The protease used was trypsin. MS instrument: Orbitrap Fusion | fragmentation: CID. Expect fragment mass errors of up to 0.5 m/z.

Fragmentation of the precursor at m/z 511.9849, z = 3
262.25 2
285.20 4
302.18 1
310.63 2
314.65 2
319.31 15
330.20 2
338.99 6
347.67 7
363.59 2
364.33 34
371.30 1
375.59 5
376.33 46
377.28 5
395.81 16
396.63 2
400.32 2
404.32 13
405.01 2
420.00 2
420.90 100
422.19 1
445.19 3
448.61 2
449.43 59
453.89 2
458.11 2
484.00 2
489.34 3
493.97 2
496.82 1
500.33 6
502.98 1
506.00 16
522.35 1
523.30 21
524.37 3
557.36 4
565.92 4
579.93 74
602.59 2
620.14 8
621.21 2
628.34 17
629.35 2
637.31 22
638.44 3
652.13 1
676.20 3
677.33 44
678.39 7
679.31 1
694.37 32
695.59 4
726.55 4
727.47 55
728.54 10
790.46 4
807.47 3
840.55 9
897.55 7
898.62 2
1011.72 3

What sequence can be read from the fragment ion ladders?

Given a precursor m/z of 511.9849 and a charge of 3+, the neutral mass equals 1532.933 Da.

Start at 19.018 (water plus a proton) and follow the y series from the C-terminus:
y1 376.33: +357.31 = K(+229.16)
y2 523.30: +146.97 = F
y3 637.31: +114.01 = N
y4 694.37: +57.06 = G
y5 807.47: +113.10 = L/I
Spacing between the final y ion and MH+: 726.47 = residues not identified by this step

b series (read from the N-terminus; start 1.007, a proton):
b2 458.11: +457.10 = tentatively D + L/I, or E + V, or M + P, or N + N, after taking off the terminal +229.16, order unknown
b3 557.36: +99.25 = V
b4 628.34: +70.98 = A
b5 727.47: +99.13 = V
b6 840.55: +113.08 = L/I
b7 897.55: +57.00 = G
b8 1011.72: +114.17 = N
Remainder from the last b ion to MH+ minus water: 504.21 = tentatively F + K(+229.16), or K(+229.16) + M(+15.99), order unknown

From these steps alone: <gap 457.10>VAVLGNFK(tmt). L is written for L/I.

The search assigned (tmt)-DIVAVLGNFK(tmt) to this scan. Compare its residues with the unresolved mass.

Gap 457.10 -> (tmt)-DI (457.274)
The peptide's calculated mass is 1532.933 Da.

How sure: 99%
Peak labels: y1 at 376.33, y2 at 523.30, y3 at 637.31, y3^2 at 319.31, y4 at 694.37, y4^2 at 347.67, y5 at 807.47, y5^2 at 404.32, y6^2 at 453.89, y7^2 at 489.34, b2 at 458.11, b3 at 557.36, b4 at 628.34, b5 at 727.47, b5^2 at 364.33, b6 at 840.55, b6^2 at 420.90, b7 at 897.55, b7^2 at 449.43, b8 at 1011.72, b9^2 at 579.93, y4-NH3 at 677.33, y5-NH3 at 790.46, prec-H2O^3 at 506.00, y1 13C at 377.28, y2 13C at 524.37, b4 13C at 629.35, y3 13C at 638.44, y4-NH3 13C at 678.39, b5 13C at 728.54, b7 13C at 898.62